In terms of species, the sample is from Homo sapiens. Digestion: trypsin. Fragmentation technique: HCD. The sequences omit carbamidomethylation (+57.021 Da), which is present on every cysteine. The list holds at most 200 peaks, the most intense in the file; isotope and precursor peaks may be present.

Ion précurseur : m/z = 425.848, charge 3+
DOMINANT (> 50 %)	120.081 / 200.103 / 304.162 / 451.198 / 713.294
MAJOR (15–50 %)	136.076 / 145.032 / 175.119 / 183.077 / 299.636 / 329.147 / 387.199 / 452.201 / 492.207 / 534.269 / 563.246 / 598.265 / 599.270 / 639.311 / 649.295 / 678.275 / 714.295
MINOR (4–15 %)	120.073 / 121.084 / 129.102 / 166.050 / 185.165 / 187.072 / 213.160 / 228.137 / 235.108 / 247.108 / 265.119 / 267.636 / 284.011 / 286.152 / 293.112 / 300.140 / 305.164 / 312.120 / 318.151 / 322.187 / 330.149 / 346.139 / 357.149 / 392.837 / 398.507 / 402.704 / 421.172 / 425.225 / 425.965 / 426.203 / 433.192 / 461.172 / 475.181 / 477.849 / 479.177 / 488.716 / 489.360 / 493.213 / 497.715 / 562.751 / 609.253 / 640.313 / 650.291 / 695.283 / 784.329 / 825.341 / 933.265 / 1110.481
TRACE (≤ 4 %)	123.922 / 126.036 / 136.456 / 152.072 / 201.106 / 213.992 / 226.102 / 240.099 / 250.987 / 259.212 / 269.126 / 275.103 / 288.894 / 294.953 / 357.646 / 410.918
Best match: AQEYADFM(ox)ER, probability 99%
PTMs: oxidation on M8
Elemental formula: C54H78N14O20S
Monoisotopic mass: 1274.5238 Da
Protein's organism: Homo sapiens
Neutral mass: 1274.522 Da
Order taken from the database: A1-Q2
Peak identities: 451.20 = y3; 120.08 = Imm-F; 304.16 = y2; 200.10 = b2; 713.29 = y5; 598.27 = y4; 299.64 = y4++; 329.15 = b3; 492.21 = b4; 387.20 = y3-CH4SO; 136.08 = Imm-Y; 678.28 = b6; 183.08 = b2-NH3; 534.27 = y4-CH4SO; 175.12 = y1; 649.30 = y5-CH4SO; 452.20 = y3 isotope; 599.27 = y4 isotope; 563.25 = b5; 714.30 = y5 isotope; 267.64 = y4-CH4SO++; 235.11 = internal YA; 479.18 = internal EYAD; 784.33 = y6; 695.28 = y5-H2O; 300.14 = y4++ isotope; 421.17 = internal QEY; 825.34 = b7; 475.18 = b4-NH3; 121.08 = Imm-F isotope; 330.15 = b3 isotope; 265.12 = internal EY-CO; 187.07 = internal AD; 493.21 = b4 isotope; 357.15 = y5++; 312.12 = b3-NH3; 305.16 = y2 isotope; 293.11 = internal EY; 286.15 = y2-H2O; 226.10 = y3++; 201.11 = b2 isotope; 275.10 = internal EY-H2O